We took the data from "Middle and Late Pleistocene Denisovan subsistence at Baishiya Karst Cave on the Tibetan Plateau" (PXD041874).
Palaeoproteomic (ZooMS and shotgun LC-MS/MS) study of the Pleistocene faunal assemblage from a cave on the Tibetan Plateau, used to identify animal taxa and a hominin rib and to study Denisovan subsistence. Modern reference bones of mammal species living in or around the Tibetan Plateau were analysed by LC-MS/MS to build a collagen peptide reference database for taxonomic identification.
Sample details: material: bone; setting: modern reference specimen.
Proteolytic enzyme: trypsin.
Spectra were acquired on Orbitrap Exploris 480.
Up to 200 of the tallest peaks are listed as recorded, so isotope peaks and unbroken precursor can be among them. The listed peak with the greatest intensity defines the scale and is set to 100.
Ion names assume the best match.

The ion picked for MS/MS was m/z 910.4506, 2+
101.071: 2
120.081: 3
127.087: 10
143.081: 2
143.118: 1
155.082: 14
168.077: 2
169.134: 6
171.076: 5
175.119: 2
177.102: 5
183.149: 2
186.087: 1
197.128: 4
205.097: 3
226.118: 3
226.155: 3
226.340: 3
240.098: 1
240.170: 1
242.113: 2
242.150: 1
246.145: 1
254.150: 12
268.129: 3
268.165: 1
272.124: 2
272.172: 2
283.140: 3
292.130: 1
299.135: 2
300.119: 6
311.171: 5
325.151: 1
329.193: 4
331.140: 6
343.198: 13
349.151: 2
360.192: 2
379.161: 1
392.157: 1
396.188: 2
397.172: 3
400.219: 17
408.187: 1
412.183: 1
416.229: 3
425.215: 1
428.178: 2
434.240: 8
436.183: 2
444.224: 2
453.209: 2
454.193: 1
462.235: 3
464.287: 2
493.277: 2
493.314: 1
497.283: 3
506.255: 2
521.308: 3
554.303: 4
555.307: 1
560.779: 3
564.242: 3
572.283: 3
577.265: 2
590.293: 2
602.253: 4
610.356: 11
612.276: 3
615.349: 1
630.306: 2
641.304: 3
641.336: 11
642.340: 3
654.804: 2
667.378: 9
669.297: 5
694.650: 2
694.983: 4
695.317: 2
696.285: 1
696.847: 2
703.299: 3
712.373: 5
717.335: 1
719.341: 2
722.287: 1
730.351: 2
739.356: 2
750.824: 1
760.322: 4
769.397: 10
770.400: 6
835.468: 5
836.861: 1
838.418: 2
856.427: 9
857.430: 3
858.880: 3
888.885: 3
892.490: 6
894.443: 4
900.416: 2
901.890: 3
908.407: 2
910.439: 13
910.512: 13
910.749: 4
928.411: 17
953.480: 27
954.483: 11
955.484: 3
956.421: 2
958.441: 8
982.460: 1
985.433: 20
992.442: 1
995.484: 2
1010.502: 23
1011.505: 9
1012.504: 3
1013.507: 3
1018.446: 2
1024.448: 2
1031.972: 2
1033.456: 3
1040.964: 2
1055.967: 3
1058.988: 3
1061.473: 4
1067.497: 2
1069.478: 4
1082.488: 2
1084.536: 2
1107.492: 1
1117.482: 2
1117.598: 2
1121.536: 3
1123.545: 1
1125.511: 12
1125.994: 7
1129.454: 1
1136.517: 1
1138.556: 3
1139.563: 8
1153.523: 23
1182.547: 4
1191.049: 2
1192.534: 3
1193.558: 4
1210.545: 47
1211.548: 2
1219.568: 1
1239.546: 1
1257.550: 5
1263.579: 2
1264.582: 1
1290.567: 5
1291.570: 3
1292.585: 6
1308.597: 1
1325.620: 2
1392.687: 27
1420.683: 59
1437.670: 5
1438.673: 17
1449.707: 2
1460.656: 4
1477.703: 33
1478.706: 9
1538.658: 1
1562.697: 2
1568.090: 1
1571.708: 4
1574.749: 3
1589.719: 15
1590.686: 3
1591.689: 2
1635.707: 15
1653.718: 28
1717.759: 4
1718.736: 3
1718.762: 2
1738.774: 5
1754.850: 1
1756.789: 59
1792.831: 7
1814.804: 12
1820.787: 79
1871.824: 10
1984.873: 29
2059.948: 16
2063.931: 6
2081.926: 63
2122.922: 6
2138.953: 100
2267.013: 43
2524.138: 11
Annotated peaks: 246.145 (y3 +VGA); 343.198 (y4 +P); 400.219 (y5 +G); 610.356 (y7 +PI); 667.378 (y8 +G); 835.468 (y10 +PA); 892.490 (y11 +G); 1117.598 (y14 +GPA); 838.418 (y19++); 602.253 (b6); 703.299 (b7 +T); 760.322 (b8 +G); 928.411 (b10 +PA); 985.433 (b11 +G); 1082.488 (b12 +P); 1153.523 (b13 +A); 577.265 (b13++); 1210.545 (b14 +G); 1420.683 (b16 +PI); 1477.703 (b17 +G); 739.356 (b17++); 1574.749 (b18 +P); 1192.534 (b14-H2O); 1290.567 (b15-NH3); 730.351 (b17-H2O++); 900.416 (a10); 1182.547 (a14); 1392.687 (a16); 1449.707 (a17); 226.118 (internal GPA); 254.150 (internal GPV); 268.165 (internal GPI); 283.140 (internal GPAG); 311.171 (internal GPVG); 464.287 (internal PIGPV); 493.277 (internal PAGPIG); 521.308 (internal PIGPVG); 1211.548 (b14 isotope); 1291.570 (b15-NH3 isotope); 1478.706 (b17 isotope)
ID: SGDRGETGPAGPAGPIGPVGA
How sure: confident, 99%
Mods: none
Formula: C76H122N24O28
Mass error: +0.3 ppm
Intensity explained: 27%
Bond coverage: 12 of 20
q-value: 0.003
From protein: Collagen type I alpha 1 chain (COL1A1, A0A8C6G482)
Residues: 1062-1082
Neutral mass: 1818.887 Da
Peptide ends: one end was not made by the enzyme